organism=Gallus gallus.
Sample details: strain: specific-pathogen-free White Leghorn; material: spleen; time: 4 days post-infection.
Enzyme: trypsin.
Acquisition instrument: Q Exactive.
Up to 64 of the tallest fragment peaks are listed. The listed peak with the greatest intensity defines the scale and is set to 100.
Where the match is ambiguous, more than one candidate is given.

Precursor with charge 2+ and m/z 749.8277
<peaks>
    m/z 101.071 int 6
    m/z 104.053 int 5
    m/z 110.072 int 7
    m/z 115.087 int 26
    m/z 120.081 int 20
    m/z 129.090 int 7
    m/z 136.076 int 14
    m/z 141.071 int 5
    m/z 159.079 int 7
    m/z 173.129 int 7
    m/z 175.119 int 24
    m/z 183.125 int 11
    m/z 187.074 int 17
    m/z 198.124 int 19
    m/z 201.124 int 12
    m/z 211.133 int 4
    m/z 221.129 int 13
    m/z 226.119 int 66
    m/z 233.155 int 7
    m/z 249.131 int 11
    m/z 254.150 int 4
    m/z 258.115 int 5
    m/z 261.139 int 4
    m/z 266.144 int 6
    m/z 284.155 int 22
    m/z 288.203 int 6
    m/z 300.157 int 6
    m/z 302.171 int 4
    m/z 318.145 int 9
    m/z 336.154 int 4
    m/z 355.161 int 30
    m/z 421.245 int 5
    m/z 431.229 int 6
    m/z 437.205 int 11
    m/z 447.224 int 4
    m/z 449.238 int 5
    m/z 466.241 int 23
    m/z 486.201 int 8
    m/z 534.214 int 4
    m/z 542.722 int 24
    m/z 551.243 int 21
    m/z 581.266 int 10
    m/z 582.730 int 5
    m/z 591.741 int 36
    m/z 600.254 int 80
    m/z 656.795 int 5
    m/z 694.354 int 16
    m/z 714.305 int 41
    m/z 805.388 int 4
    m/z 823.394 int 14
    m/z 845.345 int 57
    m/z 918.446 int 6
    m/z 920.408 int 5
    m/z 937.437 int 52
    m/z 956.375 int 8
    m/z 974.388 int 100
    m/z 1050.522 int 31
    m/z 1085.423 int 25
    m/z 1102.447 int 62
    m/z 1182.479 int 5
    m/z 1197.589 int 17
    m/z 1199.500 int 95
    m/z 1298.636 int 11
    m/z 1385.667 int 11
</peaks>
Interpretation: ADLPQEMYNC(mmts)LR, probability 0.99
Molecular formula: C62H99N17O20S3 | Share of listed intensity explained: 65% | Cleavages seen: 10 of 11 | Protein match: Lumican (LUM, P51890) | Stretches of unproven order: A1-D2
Matched peaks: 175.119 -> y1 | 288.203 -> y2 | 437.205 -> y3 | 551.243 -> y4 | 714.305 -> y5 | 845.345 -> y6 | 974.388 -> y7 | 1102.447 -> y8 | 1199.500 -> y9 | 600.254 -> y9 2+ | 656.795 -> y10 2+ | 187.074 -> b2 | 300.157 -> b3 | 534.214 -> y4-NH3 | 956.375 -> y7-H2O | 1085.423 -> y8-NH3 | 542.722 -> y8-H2O 2+ | 1182.479 -> y9-NH3 | 591.741 -> y9-NH3 2+ | 159.079 -> a2 | 198.124 -> internal PQ-CO | 226.119 -> internal PQ | 355.161 -> internal PQE | 486.201 -> internal PQEM | 101.071 -> immonium Q | 104.053 -> immonium M | 136.076 -> immonium Y